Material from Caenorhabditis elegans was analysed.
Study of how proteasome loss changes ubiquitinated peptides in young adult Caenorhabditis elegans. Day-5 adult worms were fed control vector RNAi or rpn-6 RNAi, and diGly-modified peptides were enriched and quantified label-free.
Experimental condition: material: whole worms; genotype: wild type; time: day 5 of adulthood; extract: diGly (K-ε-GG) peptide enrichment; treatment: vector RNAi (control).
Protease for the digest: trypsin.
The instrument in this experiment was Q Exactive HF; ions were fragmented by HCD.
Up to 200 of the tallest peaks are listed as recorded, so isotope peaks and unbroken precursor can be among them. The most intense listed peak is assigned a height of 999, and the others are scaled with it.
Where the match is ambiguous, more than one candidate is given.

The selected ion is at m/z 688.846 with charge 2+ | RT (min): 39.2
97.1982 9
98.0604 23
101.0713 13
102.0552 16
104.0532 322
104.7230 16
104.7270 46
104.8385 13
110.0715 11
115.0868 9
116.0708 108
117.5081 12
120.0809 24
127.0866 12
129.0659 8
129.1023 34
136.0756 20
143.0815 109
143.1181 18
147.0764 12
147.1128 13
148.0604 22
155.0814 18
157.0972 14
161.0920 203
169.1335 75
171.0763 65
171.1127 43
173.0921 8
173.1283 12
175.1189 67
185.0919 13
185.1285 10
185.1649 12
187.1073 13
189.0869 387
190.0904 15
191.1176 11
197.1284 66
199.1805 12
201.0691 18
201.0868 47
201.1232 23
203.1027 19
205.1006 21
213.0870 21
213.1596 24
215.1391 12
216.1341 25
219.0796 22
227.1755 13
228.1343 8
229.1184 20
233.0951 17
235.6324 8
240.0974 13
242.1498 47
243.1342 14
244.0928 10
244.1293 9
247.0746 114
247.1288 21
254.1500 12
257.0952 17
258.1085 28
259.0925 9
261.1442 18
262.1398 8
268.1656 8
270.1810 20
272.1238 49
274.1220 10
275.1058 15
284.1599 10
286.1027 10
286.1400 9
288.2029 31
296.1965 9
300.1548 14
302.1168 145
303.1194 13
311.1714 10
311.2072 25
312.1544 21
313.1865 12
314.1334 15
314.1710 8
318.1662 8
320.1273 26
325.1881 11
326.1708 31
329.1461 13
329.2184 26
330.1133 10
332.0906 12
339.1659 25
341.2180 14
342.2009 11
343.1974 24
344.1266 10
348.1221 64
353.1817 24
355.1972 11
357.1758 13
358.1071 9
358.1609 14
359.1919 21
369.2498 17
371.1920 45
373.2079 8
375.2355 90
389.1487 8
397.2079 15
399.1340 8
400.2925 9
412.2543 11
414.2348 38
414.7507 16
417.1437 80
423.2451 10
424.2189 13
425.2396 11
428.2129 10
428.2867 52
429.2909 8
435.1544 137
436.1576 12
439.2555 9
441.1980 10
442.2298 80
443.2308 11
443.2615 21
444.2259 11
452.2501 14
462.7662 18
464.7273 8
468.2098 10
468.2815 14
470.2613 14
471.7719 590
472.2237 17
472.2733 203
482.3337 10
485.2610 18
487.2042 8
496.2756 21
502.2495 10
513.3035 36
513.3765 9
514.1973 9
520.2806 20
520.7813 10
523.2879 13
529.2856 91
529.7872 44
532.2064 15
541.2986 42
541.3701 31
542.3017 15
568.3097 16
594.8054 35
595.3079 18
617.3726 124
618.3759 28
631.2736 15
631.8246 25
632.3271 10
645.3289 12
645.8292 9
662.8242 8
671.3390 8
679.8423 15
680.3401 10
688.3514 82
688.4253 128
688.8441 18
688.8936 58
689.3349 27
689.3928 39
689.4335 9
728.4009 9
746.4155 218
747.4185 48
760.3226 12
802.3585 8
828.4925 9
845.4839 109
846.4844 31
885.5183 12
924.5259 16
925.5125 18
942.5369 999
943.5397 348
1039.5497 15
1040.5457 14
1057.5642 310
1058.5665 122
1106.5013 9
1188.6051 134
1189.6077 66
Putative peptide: STMDPVEK[GG]SLR (0.99)
Monoisotopic mass: 1375.6766 Da
Matched intensity: 70%
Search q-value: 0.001
Precursor neutral mass: 1375.677 Da
Annotated peaks:
ion	m/z
y7	942.54
y7++	471.77
b2	189.09
y7 M+1	943.54
M immonium	104.05
y8	1057.56
y5	746.42
a2	161.09
y7++ M+1	472.27
b3-H2O	302.12
b4	435.15
y9	1188.61
y4	617.37
y8 M+1	1058.57
internal MD	247.07
y6	845.48
y8++	529.29
y3	375.24
b4-H2O	417.14
internal PV-CO	169.13
y1	175.12
internal PV	197.13
y9 M+1	1189.61
b2-H2O	171.08
internal TMD	348.12
y5 M+1	747.42
y8++ M+1	529.79
y9++	594.81
y6 M+1	846.48
y2	288.20
internal PVE	326.17
y4 M+1	618.38
b3	320.13
internal SL	201.12
internal MD-CO	219.08
internal K[GG]SL	443.26
internal DPV	312.15
internal TM-CO	205.10
internal DP	213.09
y8-H2O++	520.28
internal VE	229.12
precursor++	688.84
y9++ M+1	595.31
y7-NH3	925.51
y7-H2O++	462.77
internal TM	233.10
internal PVEK[GG]	568.31
E immonium	102.06
y7-H2O	924.53
b2 M+1	190.09
b6	631.27
y8-H2O	1039.55
b5	532.21
precursor-H2O++	679.84
y8-H2O M+1	1040.55
internal DP-CO	185.09
b3-H2O M+1	303.12
y10++	645.33
b7	760.32
internal SL-CO	173.13
b4 M+1	436.16
precursor-H2O++ M+1	680.34
internal MDP	344.13
internal DPVE	441.20
y8-H2O++ M+1	520.78
y6++	423.25
internal TMD-H2O	330.11
y10++ M+1	645.83
y5-H2O	728.40
b5-H2O	514.20